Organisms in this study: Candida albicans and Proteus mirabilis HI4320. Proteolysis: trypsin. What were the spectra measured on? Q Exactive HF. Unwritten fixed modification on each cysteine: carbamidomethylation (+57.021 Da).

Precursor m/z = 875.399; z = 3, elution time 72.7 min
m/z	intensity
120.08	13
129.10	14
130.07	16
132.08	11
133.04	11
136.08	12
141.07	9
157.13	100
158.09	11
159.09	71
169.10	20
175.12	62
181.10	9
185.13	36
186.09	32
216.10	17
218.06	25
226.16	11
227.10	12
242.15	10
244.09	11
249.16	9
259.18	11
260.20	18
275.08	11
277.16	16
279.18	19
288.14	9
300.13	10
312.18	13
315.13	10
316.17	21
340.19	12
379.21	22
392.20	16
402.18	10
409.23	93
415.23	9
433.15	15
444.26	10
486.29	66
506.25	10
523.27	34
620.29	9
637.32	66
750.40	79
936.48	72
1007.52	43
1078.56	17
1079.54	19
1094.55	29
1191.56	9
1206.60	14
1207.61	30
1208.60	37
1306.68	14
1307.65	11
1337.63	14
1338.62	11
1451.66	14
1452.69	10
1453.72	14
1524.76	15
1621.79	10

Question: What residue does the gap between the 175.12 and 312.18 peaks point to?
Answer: Taking the difference yields 137.06, in agreement with histidine (H), residue mass 137.06.

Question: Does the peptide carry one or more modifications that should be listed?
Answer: No.

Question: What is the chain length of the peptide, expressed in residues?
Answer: Peptide length = 23 residues.

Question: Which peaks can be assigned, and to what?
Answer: 133.04: imm C(cam), 157.13: a2, 158.09: y1-NH3, 159.09: imm W, 175.12: y1, 185.13: b2, 186.09: int. NA, 216.10: int. NT, 218.06: int. GC, 242.15: b3, 244.09: int. NE, 275.08: int. CN, 288.14: int. TW, 300.13: int. NAN, 312.18: y2, 315.13: int. ANE, 392.20: y3-NH3, 402.18: b4, 409.23: y3, 433.15: int. GCNT, 506.25: y4-NH3, 523.27: y4, 620.29: y5-NH3, 637.32: y5, 750.40: y6, 936.48: y7, 1007.52: y8, 1094.55: y9, 1191.56: y10-NH3, 1208.60: y10, 1337.63: y11

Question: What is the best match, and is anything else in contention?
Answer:
1. AIGCNTWNANANENSAWLNNPHR - 0.99

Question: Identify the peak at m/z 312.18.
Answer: m/z 312.18 = y2; the last 2 residues (HR), charge 1+.

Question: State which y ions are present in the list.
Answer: y1, y2, y3, y4, y5, y6, y7, y8, y9, y10 and y11.

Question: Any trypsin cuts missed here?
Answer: It has none.